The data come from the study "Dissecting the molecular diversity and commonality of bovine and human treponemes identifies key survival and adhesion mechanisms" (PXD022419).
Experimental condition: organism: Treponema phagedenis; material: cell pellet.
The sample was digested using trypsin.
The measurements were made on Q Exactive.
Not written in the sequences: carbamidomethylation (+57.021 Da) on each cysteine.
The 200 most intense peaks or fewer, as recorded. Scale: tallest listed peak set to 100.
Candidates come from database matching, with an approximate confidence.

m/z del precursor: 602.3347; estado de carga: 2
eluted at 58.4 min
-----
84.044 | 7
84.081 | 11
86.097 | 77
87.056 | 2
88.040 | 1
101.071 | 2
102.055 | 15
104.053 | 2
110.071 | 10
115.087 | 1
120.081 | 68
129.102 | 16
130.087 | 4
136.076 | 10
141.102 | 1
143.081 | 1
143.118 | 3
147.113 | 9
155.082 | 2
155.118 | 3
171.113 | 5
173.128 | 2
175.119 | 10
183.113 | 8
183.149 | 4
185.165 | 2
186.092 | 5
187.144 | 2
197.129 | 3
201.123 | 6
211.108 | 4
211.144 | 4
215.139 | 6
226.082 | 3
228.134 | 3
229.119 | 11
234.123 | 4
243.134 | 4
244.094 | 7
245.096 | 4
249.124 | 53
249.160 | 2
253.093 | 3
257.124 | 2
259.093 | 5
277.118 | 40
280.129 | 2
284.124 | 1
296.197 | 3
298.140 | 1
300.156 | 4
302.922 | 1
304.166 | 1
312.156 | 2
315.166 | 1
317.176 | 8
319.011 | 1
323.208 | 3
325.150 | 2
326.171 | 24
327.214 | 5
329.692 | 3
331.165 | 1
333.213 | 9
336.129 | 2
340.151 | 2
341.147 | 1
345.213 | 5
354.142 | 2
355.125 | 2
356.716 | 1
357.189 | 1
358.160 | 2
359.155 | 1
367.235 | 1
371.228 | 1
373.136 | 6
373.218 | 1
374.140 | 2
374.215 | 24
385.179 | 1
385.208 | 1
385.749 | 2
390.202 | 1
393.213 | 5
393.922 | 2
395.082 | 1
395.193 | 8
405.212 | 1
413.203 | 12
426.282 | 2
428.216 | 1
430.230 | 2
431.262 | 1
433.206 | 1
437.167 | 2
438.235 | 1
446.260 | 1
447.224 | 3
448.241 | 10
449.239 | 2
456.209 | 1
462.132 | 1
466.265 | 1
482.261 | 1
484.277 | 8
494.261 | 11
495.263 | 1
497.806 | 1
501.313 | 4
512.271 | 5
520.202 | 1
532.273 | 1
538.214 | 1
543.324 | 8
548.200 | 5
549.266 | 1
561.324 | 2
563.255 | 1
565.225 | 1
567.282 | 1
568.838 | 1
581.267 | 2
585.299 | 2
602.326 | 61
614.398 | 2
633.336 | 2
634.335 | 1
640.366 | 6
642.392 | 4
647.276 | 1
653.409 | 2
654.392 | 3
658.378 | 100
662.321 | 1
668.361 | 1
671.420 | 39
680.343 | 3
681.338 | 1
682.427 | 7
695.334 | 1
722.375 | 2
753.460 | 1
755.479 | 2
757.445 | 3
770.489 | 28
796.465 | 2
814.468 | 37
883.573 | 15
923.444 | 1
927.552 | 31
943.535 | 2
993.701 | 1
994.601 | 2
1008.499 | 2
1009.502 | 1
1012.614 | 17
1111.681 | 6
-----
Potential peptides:
1) FEIGVPLDSVK | near certain, 99%
Mods: none | Theoretical neutral mass: 1202.6547 Da | Explained intensity: 55% | Measured neutral mass: 1202.655 Da
Explained peaks: 147.11 [y1] | 333.21 [y3] | 448.24 [y4] | 561.32 [y5] | 658.38 [y6] | 329.69 [y6^2] | 757.45 [y7] | 814.47 [y8] | 927.55 [y9] | 277.12 [b2] | 390.20 [b3] | 447.22 [b4] | 129.10 [y1-18] | 130.09 [y1-17] | 430.23 [y4-18] | 640.37 [y6-18] | 249.12 [a2] | 143.12 [internal IG-28] | 171.11 [internal IG] | 183.15 [internal PL-28] | 197.13 [internal VP] | 201.12 [internal LD-28] | 211.14 [internal PL] | 215.14 [internal EI-28] | 229.12 [internal LD] | 243.13 [internal EI] | 300.16 [internal EIG] | 326.17 [internal PLD] | 367.24 [internal IGVP] | 413.20 [internal PLDS] | 512.27 [internal PLDSV] | 84.04 [imm E-18] | 84.08 [imm K-17] | 86.10 [imm L/I] | 88.04 [imm D] | 102.06 [imm E] | 120.08 [imm F]